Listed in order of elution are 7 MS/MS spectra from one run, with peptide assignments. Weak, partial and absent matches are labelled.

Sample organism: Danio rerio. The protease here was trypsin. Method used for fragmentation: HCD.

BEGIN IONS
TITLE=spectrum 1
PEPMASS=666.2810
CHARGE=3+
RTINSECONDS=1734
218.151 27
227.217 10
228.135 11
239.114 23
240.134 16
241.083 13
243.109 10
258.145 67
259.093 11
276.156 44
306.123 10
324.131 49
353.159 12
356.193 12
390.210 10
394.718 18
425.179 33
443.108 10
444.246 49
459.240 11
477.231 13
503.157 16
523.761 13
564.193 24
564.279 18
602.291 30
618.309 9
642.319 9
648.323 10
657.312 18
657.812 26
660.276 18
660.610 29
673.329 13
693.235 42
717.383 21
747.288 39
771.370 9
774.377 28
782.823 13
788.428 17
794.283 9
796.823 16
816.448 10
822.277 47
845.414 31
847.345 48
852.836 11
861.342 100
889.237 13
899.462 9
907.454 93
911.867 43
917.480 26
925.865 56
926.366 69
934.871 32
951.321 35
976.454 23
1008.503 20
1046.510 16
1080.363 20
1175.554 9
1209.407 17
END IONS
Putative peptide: C[+45.9877]REEEEEEEQRVEEK
Certainty: 0.90
Fragment ions: 241.083 = int EE-H2O, 258.145 = y2-H2O, 259.093 = int EE, 276.156 = y2, 394.718 = y6²⁺, 459.240 = y7²⁺, 523.761 = y8²⁺, 564.193 = b4, 660.276 = precursor-H2O³⁺, 660.610 = precursor-NH3³⁺, 693.235 = b5, 747.288 = b11²⁺, 788.428 = y6, 794.283 = a6, 796.823 = b12²⁺, 822.277 = b6, 852.836 = b13-NH3²⁺, 861.342 = b13²⁺, 899.462 = y7-H2O, 925.865 = b14²⁺, 926.366 = b14²⁺ M+1, 951.321 = b7, 1046.510 = y8, 1080.363 = b8, 1175.554 = y9, 1209.407 = b9

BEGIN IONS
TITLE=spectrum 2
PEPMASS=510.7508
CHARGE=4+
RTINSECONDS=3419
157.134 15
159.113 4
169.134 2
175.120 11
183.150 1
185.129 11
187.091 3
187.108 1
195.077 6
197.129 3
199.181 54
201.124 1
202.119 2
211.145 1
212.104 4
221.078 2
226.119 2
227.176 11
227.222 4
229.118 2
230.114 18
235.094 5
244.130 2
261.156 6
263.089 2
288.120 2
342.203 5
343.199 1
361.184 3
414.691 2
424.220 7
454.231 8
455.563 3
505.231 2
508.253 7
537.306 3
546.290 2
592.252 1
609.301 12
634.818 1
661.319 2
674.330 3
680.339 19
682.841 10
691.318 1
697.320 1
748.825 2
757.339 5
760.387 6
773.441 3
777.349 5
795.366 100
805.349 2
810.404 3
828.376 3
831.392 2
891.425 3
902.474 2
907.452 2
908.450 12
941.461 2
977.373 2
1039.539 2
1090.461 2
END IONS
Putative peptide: TQIALC[+45.9877]PNNHEVHIYNK
Certainty: 0.90
Fragment ions: 202.119 = a2, 212.104 = b2-H2O, 230.114 = b2, 244.130 = y2-NH3, 261.156 = y2, 343.199 = b3, 424.220 = y3, 455.563 = y11³⁺, 505.231 = y12³⁺, 537.306 = y4, 674.330 = y11-NH3²⁺, 682.841 = y11²⁺, 748.825 = y12-NH3²⁺, 757.339 = y12²⁺, 773.441 = y6, 902.474 = y7, 1039.539 = y8

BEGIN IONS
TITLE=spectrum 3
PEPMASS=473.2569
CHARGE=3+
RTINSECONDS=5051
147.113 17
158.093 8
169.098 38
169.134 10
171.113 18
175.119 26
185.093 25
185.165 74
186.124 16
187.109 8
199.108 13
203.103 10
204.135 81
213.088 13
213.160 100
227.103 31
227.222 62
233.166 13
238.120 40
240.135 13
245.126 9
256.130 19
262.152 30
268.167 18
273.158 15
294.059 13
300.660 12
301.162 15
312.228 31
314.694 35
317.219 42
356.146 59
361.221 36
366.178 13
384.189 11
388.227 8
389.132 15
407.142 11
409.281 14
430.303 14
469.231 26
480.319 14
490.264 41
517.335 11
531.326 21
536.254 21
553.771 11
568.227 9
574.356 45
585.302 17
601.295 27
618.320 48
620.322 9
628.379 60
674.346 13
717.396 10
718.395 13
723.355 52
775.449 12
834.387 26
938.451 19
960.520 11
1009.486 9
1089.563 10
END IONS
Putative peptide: IVVPASQC[+45.9877]GSLIGK
Certainty: 0.65
Also possible: LVVPASQC[+45.9877]GSLIGK - 0.20
Fragment ions (top candidate): 147.113 = y1, 185.165 = a2, 186.124 = y2-H2O, 187.109 = y2-NH3, 204.135 = y2, 213.160 = b2, 238.120 = int PAS-H2O, 256.130 = int PAS, 268.167 = int VPA, 294.059 = int C[+45.9877]GS, 312.228 = b3, 317.219 = y3, 384.189 = int PASQ, 407.142 = int C[+45.9877]GSL, 409.281 = b4, 430.303 = y4, 480.319 = b5, 517.335 = y5, 553.771 = y11²⁺, 574.356 = y6, 723.355 = y7, 834.387 = y8-NH3, 938.451 = y9, 1009.486 = y10
Probable second peptide in the scan: ETPEELVQEVSR, 3+, precursor 472.57. Ions: 175.119 = y1, 262.152 = y2, 361.221 = y3, 490.264 = y4, 618.320 = y5, 717.396 = y6

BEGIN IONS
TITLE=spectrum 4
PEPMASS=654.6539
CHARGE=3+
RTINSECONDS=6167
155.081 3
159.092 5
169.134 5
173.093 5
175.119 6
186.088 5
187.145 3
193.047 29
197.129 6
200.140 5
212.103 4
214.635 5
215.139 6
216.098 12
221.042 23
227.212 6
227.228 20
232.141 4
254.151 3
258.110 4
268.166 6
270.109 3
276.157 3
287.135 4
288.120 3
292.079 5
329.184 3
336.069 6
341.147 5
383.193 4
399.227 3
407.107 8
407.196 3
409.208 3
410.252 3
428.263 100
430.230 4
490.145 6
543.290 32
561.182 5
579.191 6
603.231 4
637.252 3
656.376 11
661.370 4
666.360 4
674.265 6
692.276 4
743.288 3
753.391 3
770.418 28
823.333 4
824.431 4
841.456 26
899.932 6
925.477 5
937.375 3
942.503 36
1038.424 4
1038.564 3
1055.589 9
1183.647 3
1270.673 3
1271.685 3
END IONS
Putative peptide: AC[+45.9877]ADATLSQITANIDPVGR
Certainty: 0.90
Fragment ions: 155.081 = int AT-H2O, 169.134 = int PV-CO, 173.093 = int AT, 175.119 = y1, 186.088 = int AN, 187.145 = int TL-CO, 193.047 = a2, 197.129 = int PV, 214.635 = y4²⁺, 215.139 = int TL, 216.098 = int SQ, 221.042 = b2, 232.141 = y2, 254.151 = int PVG, 258.110 = int ADA, 270.109 = int DAT-H2O, 287.135 = int TAN, 288.120 = int DAT, 292.079 = b3, 329.184 = int LSQ, 336.069 = int C[+45.9877]AD, 407.107 = b4, 410.252 = y4-H2O, 428.263 = y4, 430.230 = int TLSQ, 543.290 = y5, 561.182 = b6-H2O, 579.191 = b6, 656.376 = y6, 674.265 = b7-H2O, 692.276 = b7, 753.391 = y7-NH3, 770.418 = y7, 824.431 = y8-NH3, 841.456 = y8, 925.477 = y9-NH3, 942.503 = y9, 1038.564 = y10-NH3, 1055.589 = y10, 1183.647 = y11, 1270.673 = y12, 1271.685 = y12 M+1
Probable second peptide in the scan: YPIEHGIITNWDDMEK, 3+, precursor 654.31. Ions: 276.157 = y2, 407.196 = y3, 637.252 = y5, 823.333 = y6, 937.375 = y7, 1038.424 = y8

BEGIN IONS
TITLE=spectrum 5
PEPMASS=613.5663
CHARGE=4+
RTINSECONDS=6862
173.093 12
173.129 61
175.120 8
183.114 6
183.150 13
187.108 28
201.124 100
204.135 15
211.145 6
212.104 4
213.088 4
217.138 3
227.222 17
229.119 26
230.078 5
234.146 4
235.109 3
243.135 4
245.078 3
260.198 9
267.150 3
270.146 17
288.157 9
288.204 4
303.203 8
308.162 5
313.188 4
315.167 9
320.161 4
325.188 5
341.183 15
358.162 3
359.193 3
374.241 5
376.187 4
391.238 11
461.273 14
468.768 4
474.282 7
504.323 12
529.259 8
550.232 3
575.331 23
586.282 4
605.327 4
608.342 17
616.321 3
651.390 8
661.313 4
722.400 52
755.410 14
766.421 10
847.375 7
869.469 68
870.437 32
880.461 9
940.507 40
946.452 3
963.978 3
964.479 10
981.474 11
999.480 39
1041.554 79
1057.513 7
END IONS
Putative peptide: SINPLGGFVHYGEVTNDFLMLK
Certainty: 0.90
Modifications: none
Order not shown by the fragments: S1-I2, P4-L5, G6-T15, L21-K22
Fragment ions: 173.129 = a2, 183.114 = b2-H2O, 201.124 = b2, 260.198 = y2, 315.167 = b3, 325.188 = int INP, 376.187 = int DFL, 391.238 = y3, 504.323 = y4, 651.390 = y5, 766.421 = y6, 880.461 = y7, 963.978 = y17²⁺, 964.479 = y8-NH3
Probable second peptide in the scan: DLEDFFSAVGK, 2+, precursor 614.30. Ions: 204.135 = y2, 229.119 = b2, 303.203 = y3, 358.162 = b3, 374.241 = y4, 461.273 = y5, 608.342 = y6, 755.410 = y7, 870.437 = y8, 999.480 = y9

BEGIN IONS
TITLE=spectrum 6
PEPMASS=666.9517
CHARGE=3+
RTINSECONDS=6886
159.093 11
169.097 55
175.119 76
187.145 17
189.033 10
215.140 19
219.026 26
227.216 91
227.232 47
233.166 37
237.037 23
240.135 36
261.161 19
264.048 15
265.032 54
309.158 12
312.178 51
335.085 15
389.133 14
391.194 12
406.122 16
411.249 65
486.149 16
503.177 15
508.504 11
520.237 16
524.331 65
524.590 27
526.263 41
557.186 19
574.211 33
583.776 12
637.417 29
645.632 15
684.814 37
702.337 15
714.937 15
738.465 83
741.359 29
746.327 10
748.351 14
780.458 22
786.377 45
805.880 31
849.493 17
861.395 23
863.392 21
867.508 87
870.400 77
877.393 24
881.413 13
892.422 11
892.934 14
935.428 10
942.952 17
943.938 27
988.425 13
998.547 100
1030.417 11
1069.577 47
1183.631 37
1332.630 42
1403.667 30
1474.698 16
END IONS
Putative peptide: C[+45.9877]DYPAAC[+45.9877]NAMETLLVHR
Certainty: 0.90
Fragment ions: 169.097 = int PA, 175.119 = y1, 187.145 = int TL-CO, 215.140 = int TL, 237.037 = a2, 240.135 = int PAA, 264.048 = int C[+45.9877]N, 265.032 = b2, 312.178 = y2, 335.085 = int AC[+45.9877]N, 389.133 = int PAAC[+45.9877], 406.122 = int AAC[+45.9877]N, 411.249 = y3, 503.177 = int PAAC[+45.9877]N, 524.331 = y4, 524.590 = y14³⁺, 574.211 = int PAAC[+45.9877]NA, 637.417 = y5, 702.337 = y12²⁺, 738.465 = y6, 786.377 = y14²⁺, 849.493 = y7-H2O, 867.508 = y7, 998.547 = y8, 1069.577 = y9, 1183.631 = y10, 1332.630 = y11, 1403.667 = y12, 1474.698 = y13

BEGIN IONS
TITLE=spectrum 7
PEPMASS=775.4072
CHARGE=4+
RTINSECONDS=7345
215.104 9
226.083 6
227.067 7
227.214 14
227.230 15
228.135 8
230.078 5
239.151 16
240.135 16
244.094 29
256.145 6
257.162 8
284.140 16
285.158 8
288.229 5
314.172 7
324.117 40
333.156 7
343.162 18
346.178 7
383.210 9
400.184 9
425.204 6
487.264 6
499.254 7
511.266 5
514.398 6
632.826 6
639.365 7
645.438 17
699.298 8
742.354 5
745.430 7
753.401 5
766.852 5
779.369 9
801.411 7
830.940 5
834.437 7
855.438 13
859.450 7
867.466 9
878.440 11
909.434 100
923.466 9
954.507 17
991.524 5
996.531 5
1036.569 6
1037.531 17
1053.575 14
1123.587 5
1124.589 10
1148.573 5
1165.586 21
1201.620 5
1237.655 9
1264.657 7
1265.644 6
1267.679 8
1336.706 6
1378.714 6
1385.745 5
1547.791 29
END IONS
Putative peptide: GVQDVVVGEGTHFLIPWVQKPIIFDC[+45.9877]R
Certainty: 0.90
Fragment ions: 215.104 = int DV, 228.135 = int VQ, 244.094 = int QD, 256.145 = int PW-CO, 257.162 = a3, 284.140 = int PW, 285.158 = b3, 314.172 = int DVV, 324.117 = y2, 343.162 = int VQD, 383.210 = int PWV, 400.184 = b4, 499.254 = b5, 511.266 = int PWVQ, 632.826 = y10²⁺, 639.365 = int PWVQK, 699.298 = y5, 801.411 = y20³⁺, 830.940 = y13²⁺, 834.437 = y21³⁺, 867.466 = y22³⁺, 909.434 = y7, 1037.531 = y8, 1148.573 = y9-NH3, 1165.586 = y9, 1201.620 = y20²⁺, 1264.657 = y10, 1547.791 = y12